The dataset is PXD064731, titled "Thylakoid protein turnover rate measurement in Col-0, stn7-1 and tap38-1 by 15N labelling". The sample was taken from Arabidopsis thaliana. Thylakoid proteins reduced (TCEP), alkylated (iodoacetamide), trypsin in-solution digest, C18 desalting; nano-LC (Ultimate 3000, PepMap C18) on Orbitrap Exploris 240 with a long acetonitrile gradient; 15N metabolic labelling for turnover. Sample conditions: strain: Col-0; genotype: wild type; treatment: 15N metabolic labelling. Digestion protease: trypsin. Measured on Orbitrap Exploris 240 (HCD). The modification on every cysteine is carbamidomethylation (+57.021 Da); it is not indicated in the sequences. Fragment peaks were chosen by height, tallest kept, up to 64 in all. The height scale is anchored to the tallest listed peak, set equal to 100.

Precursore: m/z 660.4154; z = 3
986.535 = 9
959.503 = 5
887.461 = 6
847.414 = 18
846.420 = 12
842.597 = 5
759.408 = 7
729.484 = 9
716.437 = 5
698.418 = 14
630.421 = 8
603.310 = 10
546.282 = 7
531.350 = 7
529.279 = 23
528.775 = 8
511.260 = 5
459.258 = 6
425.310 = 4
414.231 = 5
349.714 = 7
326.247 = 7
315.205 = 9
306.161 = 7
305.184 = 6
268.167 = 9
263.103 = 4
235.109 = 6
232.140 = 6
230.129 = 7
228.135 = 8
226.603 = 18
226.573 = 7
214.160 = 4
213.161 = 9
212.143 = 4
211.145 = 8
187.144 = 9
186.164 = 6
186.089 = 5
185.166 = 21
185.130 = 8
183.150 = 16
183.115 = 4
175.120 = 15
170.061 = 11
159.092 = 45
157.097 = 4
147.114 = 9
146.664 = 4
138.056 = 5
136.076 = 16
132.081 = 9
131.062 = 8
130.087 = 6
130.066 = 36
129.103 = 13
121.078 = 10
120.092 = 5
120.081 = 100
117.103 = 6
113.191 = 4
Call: LVLVVGGTGGVGQLVVASLLK
Certainty: 0.90
Formula: C91H163N23O25
Calculated monoisotopic mass: 1978.2190 Da
Mass error: +2.7 ppm
Share of listed intensity explained: 15%
Cleavages seen: 8 of 20
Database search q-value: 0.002
Precursor neutral mass: 1978.224 Da
Explained peaks: 129.10 = y(1)-H2O, 130.09 = y(1)-NH3, 147.11 = y(1), 185.17 = a(2), 187.14 = y(3)++, 213.16 = b(2), 326.25 = b(3), 425.31 = b(4), 531.35 = y(5), 630.42 = y(6), 729.48 = y(7)